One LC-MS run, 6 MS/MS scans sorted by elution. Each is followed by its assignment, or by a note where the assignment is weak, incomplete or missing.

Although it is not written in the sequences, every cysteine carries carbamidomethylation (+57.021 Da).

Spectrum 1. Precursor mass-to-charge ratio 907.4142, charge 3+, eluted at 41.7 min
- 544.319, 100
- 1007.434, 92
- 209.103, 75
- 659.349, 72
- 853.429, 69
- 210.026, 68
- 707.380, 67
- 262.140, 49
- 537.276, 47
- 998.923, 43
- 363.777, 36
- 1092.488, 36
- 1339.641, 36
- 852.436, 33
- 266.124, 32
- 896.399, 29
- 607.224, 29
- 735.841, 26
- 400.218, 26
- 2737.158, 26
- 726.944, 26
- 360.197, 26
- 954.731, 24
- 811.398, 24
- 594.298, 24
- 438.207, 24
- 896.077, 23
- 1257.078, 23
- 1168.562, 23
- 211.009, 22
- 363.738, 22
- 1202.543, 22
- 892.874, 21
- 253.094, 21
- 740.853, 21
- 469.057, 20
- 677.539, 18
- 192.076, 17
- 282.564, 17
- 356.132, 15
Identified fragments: [(544.319, "y6"), (1007.434, "y20++"), (209.103, "b2"), (659.349, "y7"), (853.429, "y9"), (707.380, "b8"), (537.276, "b6"), (998.923, "y20-NH3++"), (1092.488, "y22++"), (1339.641, "y14"), (266.124, "b3"), (735.841, "y15++"), (360.197, "y4"), (594.298, "b7"), (438.207, "b5"), (1168.562, "y12"), (253.094, "int. HN[Deamidated]")]
Possible sequences:
#1 AHGTAVGLPSEDDMGNSEVGHN[Deamidated]ALGAGR - very likely, 90%
Theoretical neutral mass: 2719.2256 Da | Mass error: -1.8 ppm | Explained intensity: 57% | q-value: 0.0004

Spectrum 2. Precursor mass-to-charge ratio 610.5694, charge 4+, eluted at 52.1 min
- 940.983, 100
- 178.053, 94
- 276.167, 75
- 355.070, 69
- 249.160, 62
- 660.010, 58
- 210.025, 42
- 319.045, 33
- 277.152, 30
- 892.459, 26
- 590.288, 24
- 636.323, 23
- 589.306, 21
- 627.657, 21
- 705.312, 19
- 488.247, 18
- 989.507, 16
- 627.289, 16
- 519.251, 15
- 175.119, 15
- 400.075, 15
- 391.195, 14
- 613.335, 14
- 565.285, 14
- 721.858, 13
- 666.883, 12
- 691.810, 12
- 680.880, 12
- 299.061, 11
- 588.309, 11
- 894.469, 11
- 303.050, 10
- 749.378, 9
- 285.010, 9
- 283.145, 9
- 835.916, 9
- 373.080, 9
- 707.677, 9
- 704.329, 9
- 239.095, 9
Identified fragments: [(276.167, "y2"), (590.288, "y5"), (705.312, "y6"), (519.251, "y4"), (175.119, "y1"), (391.195, "y3"), (680.880, "b13++"), (588.309, "b6")]
Possible sequences:
#1 SSSGLRPSKTLFVINFDAQN[Deamidated]TR - very likely, 90%
Theoretical neutral mass: 2438.2554 Da | Mass error: -2.8 ppm | Explained intensity: 19% | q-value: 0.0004

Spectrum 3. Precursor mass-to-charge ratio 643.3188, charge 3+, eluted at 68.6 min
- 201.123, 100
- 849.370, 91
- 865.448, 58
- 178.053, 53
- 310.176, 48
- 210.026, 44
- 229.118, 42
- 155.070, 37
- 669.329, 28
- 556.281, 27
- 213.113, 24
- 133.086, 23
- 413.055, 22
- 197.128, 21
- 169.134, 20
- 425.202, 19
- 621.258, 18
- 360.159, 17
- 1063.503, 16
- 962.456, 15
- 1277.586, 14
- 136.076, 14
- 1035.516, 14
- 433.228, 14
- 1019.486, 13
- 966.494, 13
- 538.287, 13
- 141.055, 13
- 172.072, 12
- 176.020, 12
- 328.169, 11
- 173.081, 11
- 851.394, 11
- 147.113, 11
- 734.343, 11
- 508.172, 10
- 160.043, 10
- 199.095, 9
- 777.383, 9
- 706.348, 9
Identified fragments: [(849.370, "b8"), (865.448, "y7"), (310.176, "y2"), (669.329, "y5"), (556.281, "int. PVMLD"), (425.202, "y3"), (360.159, "int. MLD"), (1063.503, "b10"), (962.456, "b9"), (136.076, "imm. Y"), (433.228, "y7++"), (966.494, "y8"), (538.287, "y4"), (328.169, "int. PVM"), (147.113, "y1"), (734.343, "b7"), (706.348, "a7")]
Possible sequences:
#1 DLIGNAQDITPVMLDYK + a sodium ion in place of a proton (+21.982 Da) (site open) - very likely, 90%

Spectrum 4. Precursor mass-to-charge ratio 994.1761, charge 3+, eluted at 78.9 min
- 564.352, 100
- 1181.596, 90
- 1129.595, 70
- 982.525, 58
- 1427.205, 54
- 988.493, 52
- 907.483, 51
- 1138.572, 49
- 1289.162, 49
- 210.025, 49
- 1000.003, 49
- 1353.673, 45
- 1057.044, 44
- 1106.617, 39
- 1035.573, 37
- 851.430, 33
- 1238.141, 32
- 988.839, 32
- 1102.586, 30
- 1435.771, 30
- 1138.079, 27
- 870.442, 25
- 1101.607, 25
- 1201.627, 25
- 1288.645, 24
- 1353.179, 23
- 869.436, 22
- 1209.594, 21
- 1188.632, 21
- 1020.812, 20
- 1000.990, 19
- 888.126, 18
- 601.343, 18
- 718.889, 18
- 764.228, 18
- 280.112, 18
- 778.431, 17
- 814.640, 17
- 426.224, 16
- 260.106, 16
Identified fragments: [(564.352, "y4"), (1181.596, "y20++"), (982.525, "b8"), (988.493, "p-NH3+++"), (907.483, "y7"), (1138.572, "y19++ 13C"), (1000.003, "y17++"), (1353.673, "y23++ 13C"), (1106.617, "y9"), (1035.573, "y8"), (851.430, "b7-H2O"), (1238.141, "y21++"), (1435.771, "y12"), (1138.079, "y19++"), (1288.645, "y22++"), (1353.179, "y23++"), (869.436, "b7"), (601.343, "b5-H2O"), (778.431, "y6"), (426.224, "b7-H2O++")]
Possible sequences:
#1 KFETLSYLPDLTDSELAKEVDYLIR plus a sodium ion in place of a proton (+21.982 Da), site not determined - very likely, 90%

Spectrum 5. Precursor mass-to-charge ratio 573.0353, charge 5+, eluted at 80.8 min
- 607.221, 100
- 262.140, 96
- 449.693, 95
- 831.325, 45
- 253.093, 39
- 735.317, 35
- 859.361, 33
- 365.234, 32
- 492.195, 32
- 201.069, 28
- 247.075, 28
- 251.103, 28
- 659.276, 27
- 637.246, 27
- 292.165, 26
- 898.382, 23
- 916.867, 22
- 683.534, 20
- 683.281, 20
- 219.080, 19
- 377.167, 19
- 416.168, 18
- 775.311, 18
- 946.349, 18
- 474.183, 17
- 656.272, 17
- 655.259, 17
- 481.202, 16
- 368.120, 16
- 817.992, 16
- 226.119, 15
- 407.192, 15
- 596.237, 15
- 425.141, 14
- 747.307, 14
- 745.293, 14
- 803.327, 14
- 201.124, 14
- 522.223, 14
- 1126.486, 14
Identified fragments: nothing assigned
Possible sequences: unidentified

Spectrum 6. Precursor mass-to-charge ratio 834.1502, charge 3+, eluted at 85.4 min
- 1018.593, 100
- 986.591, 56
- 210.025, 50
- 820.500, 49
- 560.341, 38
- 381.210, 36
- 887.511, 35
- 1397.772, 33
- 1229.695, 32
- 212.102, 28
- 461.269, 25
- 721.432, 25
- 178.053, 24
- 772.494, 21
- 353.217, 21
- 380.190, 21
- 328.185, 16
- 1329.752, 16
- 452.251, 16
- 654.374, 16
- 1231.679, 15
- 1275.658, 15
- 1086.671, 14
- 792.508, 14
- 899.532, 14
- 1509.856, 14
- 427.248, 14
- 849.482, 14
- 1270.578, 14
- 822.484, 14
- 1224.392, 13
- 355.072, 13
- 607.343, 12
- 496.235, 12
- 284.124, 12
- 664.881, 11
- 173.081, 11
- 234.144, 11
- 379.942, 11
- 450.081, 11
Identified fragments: [(1018.593, "b10"), (986.591, "y9"), (820.500, "b8"), (560.341, "y5"), (381.210, "b4"), (887.511, "y8"), (1397.772, "b14-H2O"), (1229.695, "b12"), (212.102, "int. PN"), (461.269, "y4"), (721.432, "b7"), (772.494, "y7"), (353.217, "a4"), (328.185, "int. VDL"), (452.251, "b5"), (792.508, "a8"), (899.532, "b9-H2O"), (664.881, "b13++"), (234.144, "y2")]
Possible sequences:
#1 LN[Ammonia-loss]GIALRVPTPNVSVVDLVVQVSK - likely, 70%

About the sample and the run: Sample organism: Arabidopsis thaliana. Recorded for this sample: strain: Col-0; material: seedlings; time: 2 weeks old. Enzymatic digestion was performed using trypsin. For these measurements the instrument was Q Exactive and fragmentation was done by HCD.